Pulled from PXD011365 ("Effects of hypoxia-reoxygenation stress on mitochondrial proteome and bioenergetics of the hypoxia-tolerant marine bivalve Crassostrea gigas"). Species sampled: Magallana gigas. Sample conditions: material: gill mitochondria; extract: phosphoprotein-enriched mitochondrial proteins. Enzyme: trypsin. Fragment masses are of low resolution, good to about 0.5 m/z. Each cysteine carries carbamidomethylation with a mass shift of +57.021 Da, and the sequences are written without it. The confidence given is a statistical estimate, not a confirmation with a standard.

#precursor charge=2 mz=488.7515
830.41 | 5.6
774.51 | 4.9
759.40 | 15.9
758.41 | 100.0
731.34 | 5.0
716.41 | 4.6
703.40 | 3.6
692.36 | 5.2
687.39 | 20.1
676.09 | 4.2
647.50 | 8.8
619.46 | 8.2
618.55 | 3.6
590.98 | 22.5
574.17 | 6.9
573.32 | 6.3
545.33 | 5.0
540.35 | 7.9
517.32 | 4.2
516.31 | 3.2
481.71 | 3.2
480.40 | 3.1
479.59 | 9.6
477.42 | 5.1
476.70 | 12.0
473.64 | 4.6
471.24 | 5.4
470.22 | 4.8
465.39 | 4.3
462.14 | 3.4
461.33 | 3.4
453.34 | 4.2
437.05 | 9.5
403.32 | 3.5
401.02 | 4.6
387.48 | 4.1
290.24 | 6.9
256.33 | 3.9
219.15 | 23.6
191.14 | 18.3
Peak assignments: y4 (540.35); y5 (687.39); y6 (758.41); y7^2+ (453.34); b2 (219.15); b3 (290.24); b6 (731.34); b7 (830.41); a2 (191.14); a6 (703.40); prec-H2O^2+ (479.59); y6 M+1 (759.40)
Peptide: AFAFYMVK
Probability: 0.99
Could also be: none close
Mods: none; Calculated monoisotopic mass: 975.4888 Da; Share of listed intensity explained: 58%; Bonds covered: 6 of 7; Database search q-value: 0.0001; Neutral mass: 975.488 Da